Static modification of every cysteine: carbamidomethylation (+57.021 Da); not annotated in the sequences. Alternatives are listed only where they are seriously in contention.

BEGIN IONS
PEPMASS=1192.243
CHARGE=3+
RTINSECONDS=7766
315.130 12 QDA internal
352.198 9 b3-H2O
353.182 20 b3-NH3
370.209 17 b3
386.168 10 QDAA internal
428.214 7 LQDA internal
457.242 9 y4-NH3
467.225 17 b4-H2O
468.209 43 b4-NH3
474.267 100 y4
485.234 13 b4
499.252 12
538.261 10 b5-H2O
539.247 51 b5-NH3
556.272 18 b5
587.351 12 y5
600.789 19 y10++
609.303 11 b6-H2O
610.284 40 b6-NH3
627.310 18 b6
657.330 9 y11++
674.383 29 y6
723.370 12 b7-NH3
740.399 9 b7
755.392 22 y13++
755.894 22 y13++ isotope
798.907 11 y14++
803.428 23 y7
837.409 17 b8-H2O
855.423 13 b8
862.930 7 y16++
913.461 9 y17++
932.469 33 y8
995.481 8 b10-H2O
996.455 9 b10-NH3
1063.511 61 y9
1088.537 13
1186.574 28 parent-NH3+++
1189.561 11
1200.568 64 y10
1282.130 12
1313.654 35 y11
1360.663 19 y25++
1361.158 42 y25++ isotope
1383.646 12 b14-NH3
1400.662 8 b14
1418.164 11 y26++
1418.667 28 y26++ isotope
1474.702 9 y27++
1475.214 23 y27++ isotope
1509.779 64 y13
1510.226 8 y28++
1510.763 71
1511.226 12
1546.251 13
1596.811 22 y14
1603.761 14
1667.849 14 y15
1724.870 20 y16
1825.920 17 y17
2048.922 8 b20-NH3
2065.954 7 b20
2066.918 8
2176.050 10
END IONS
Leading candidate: QLQDAALDGTGKSDWYTGASPVLHMEESIPTTR
Probability: 99%
Formula: C154H240N42O54S
Calculated mass: 3573.7046 Da
Matched intensity: 87%
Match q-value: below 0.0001
Species: Leishmania tarentolae

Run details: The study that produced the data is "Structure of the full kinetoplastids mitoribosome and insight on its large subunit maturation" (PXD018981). Organisms in this study: Leishmania tarentolae and Trypanosoma cruzi cruzi. Cleaved with trypsin. Fragmentation was carried out by HCD, with Q Exactive as the instrument.